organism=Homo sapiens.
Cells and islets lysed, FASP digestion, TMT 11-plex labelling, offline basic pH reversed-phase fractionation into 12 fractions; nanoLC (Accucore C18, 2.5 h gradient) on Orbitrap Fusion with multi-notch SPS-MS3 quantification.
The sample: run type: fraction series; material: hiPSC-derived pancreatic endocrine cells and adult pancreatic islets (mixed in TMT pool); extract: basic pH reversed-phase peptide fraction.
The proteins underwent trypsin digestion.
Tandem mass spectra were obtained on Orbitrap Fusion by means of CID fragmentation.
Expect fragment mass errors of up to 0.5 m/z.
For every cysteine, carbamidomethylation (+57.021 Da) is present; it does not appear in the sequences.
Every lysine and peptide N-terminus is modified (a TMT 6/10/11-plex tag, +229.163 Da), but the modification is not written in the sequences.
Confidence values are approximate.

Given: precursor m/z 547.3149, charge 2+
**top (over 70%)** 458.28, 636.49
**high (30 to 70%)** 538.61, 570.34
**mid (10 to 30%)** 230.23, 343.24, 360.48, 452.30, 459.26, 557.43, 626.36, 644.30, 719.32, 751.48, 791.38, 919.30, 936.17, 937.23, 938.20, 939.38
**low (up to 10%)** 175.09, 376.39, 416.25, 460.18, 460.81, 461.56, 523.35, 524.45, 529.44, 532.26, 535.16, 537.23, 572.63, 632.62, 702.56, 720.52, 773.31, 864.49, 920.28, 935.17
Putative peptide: LDVSFQR
Conf.: almost certain, 99%
Not ruled out: none
Mass error: +2.0 ppm
Explained intensity: 61%
Bonds covered: 6 of 6
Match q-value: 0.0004
Species: Homo sapiens
Residues whose order the peaks leave open: none
Marked peaks: 175.09 y1; 343.24 b1; 376.39 y6^2; 458.28 b2; 459.26 b2 iso1; 529.44 a3; 537.23 y4; 538.61 precursor-H2O^2; 557.43 b3; 626.36 b4-H2O; 636.49 y5; 644.30 b4; 751.48 y6; 773.31 b5-H2O; 791.38 b5; 919.30 b6; 920.28 b6 iso1